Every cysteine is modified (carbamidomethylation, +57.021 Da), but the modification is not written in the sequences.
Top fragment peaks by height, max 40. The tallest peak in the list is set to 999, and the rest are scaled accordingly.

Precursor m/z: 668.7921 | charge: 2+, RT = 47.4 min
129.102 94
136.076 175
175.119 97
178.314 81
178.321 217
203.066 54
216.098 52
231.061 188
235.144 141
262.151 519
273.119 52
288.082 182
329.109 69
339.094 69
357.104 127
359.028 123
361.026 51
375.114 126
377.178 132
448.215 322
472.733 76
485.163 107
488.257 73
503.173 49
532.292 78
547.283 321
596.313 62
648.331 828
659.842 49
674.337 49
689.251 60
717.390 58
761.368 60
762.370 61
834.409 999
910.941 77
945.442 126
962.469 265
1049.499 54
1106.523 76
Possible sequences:
1. DDGSQWTVADSR (prob. 0.99)
Mass error: +0.4 ppm | Bond coverage: 10 of 11 | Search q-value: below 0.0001 | Precursor neutral mass: 1335.570 Da | Stretches of unproven order: none
Fragment ions: {"834.409": "y7", "648.331": "y6", "262.151": "y2", "448.215": "y4", "547.283": "y5", "962.469": "y8", "231.061": "b2", "288.082": "b3", "377.178": "y3", "357.104": "b4-18", "945.442": "y8-17", "375.114": "b4", "485.163": "b5-18", "175.119": "y1", "1106.523": "y10", "472.733": "y8-18^2", "689.251": "b6", "1049.499": "y9", "203.066": "a2", "216.098": "int SQ", "273.119": "int GSQ", "503.173": "b5"}

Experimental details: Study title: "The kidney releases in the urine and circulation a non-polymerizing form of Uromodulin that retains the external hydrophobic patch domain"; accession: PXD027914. Sample details: organism: Homo sapiens; method: Orbitrap Fusion Lumos, trypsin digest, EThcD. The peptides result from digestion with trypsin. Fragmentation method: HCD.